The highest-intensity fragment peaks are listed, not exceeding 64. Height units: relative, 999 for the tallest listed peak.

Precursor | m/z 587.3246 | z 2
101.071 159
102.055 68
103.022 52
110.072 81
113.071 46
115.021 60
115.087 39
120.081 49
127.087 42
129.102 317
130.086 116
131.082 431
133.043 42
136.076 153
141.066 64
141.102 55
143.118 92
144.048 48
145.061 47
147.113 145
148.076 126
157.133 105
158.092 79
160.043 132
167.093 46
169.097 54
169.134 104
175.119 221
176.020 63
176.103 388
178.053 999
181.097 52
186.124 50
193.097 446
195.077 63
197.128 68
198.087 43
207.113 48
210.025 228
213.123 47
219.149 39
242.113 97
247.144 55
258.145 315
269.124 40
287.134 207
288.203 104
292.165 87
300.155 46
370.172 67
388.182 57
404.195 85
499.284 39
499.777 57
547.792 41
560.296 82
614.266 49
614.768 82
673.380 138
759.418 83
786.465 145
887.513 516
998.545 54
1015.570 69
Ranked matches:
- [+57.0215]-TQTIIRPC[+57.0215]K, probability 0.80
Peak labels:
887.513 y7+
131.082 a1+
129.102 y1-H2O+
287.134 b2+
101.071 immonium Q
147.113 y1+
786.465 y6+
673.380 y5+
130.086 y1-NH3+
404.195 y3+
560.296 y4+
1015.570 y8+
370.172 b3-H2O+
499.777 y8-NH3++
388.182 b3+
998.545 y8-NH3+
133.043 immonium C(cam)
269.124 b2-H2O+
499.284 y8-H2O++

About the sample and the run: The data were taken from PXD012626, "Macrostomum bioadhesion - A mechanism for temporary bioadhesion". Sample origin: Macrostomum lignano. The sample: strain: DV1; material: adhesive footprints. Protease for the digest: trypsin. Setup: Q Exactive, HCD.